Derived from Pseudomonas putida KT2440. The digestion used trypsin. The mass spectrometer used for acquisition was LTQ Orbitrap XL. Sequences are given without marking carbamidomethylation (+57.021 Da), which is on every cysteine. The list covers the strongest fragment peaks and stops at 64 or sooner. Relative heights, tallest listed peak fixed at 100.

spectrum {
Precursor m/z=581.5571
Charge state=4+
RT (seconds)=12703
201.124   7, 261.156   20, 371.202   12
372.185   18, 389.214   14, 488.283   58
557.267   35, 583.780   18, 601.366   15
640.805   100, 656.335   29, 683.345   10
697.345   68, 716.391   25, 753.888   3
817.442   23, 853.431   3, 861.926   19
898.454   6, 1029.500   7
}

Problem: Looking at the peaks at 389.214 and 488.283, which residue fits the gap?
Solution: Gap 99.069: valine (V), residue mass 99.068.

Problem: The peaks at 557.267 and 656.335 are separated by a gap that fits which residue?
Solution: A gap of 99.068 fits valine (V), residue mass 99.068.

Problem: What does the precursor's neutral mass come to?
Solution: 2322.199 Da, from (m/z − 1.00728) × 4.

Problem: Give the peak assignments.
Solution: 261.16 is y2 +NK; 389.21 is y3 +Q; 488.28 is y4 +V; 601.37 is y5 +I; 716.39 is y6 +D; 817.44 is y7 +T; 557.27 is b5; 656.34 is b6 +V; 898.45 is b8 +LE; 1029.50 is b9 +M; 583.78 is b10^2 +H; 640.81 is b11^2 +N; 697.35 is b12^2 +L; 753.89 is b13^2 +L; 861.93 is b15^2 +TD; 371.20 is y3-H2O; 372.19 is y3-NH3

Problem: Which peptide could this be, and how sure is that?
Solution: ERGVDVLEMHNLLTDIVQNK (very high, 99%)

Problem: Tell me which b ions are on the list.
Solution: b5, b6, b8, b9, b10, b11, b12, b13 and b15.